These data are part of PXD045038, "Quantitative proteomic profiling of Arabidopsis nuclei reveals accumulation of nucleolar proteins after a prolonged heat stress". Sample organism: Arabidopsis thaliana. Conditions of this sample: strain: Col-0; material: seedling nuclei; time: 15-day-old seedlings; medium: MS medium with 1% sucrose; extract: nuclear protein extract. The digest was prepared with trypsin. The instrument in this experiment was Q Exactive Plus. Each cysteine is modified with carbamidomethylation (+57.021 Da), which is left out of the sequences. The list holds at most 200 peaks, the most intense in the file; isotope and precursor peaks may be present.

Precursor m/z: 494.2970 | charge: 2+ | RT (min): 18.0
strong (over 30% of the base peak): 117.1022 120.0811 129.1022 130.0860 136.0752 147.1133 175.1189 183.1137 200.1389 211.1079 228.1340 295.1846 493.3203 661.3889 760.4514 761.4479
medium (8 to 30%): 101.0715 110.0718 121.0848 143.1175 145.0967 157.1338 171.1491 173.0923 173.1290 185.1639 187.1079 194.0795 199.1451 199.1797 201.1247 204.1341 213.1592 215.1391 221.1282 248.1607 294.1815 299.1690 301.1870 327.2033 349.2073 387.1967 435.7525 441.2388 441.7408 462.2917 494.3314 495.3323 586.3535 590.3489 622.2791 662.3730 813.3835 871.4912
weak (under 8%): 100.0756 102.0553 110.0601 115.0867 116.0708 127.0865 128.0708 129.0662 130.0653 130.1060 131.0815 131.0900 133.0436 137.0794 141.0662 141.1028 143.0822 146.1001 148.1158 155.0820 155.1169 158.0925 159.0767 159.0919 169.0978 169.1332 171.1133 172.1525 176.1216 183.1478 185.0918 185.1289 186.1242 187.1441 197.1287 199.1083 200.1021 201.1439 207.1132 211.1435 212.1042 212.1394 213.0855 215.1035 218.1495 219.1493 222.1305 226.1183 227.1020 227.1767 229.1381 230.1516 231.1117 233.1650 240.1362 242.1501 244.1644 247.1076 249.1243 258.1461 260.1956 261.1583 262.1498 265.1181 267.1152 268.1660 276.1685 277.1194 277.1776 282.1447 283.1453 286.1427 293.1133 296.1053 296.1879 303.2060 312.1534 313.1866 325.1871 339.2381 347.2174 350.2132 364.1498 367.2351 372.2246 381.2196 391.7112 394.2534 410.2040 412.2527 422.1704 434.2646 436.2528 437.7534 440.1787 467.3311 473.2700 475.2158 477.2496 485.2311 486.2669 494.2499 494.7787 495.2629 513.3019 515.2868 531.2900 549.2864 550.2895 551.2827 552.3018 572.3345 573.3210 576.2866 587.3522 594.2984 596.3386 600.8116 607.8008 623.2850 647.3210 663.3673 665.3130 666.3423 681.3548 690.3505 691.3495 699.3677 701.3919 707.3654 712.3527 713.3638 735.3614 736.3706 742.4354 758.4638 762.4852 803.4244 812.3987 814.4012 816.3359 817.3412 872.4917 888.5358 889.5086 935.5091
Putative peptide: VQVAQLTTK 0.99
Mods: none
Chemical formula: C43H78N12O14
Calculated monoisotopic mass: 986.5760 Da
Precursor error: +3.4 ppm
Explained intensity: 35%
Backbone bonds with an ion: 7 of 8
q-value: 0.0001
Neutral mass: 986.579 Da
Residues whose order the peaks leave open: V1-Q2
Labelled peaks: 147.1133 = y1, 248.1607 = y2, 349.2073 = y3, 462.2917 = y4, 590.3489 = y5, 661.3889 = y6, 760.4514 = y7, 228.1340 = b2, 327.2033 = b3, 129.1022 = y1-H2O, 130.0860 = y1-NH3, 230.1516 = y2-H2O, 572.3345 = y5-H2O, 573.3210 = y5-NH3, 742.4354 = y7-H2O, 871.4912 = y8-NH3, 435.7525 = y8-H2O 2+, 211.1079 = b2-NH3, 200.1389 = a2, 299.1690 = internal QVA, 313.1866 = internal AQL, 412.2527 = internal VAQL, 101.0715 = imm Q, 130.1060 = y1-H2O iso1, 131.0900 = y1-NH3 iso1, 148.1158 = y1 iso1, 201.1439 = a2 iso1, 229.1381 = b2 iso1, 350.2132 = y3 iso1, 436.2528 = y8-H2O 2+ iso1, 761.4479 = y7 iso1, 872.4917 = y8-NH3 iso1